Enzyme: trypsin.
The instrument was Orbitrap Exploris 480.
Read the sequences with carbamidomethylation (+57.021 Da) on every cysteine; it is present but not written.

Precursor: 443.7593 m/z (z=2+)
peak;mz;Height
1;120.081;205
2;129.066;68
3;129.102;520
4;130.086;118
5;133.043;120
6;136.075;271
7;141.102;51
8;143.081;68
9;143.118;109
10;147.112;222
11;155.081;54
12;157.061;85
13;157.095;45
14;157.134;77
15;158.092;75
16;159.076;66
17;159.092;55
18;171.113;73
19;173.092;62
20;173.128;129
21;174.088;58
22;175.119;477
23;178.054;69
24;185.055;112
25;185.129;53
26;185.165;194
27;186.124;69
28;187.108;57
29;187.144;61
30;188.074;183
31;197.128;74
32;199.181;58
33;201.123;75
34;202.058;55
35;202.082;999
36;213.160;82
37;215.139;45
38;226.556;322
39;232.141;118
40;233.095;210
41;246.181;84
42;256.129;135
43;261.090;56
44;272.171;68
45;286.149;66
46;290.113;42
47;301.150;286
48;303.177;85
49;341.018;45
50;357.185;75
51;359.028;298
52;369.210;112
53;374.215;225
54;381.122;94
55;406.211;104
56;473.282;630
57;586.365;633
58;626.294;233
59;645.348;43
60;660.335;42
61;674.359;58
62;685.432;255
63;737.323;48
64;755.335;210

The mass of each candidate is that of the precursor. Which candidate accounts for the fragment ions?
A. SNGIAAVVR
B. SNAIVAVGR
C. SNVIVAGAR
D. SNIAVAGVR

It is C, SNVIVAGAR.

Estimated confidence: very strong, 99%
Peak annotations:
m/z 175.119: y1
m/z 303.177: y3
m/z 374.215: y4
m/z 473.282: y5
m/z 586.365: y6
m/z 685.432: y7
m/z 202.082: b2
m/z 301.150: b3
m/z 158.092: y1-NH3
m/z 286.149: y3-NH3
m/z 357.185: y4-NH3
m/z 185.055: b2-NH3
m/z 174.088: a2
m/z 129.066: int(AG)
m/z 143.118: int(VA-CO)
m/z 171.113: int(VA)
m/z 185.165: int(VI-CO)
m/z 213.160: int(VI)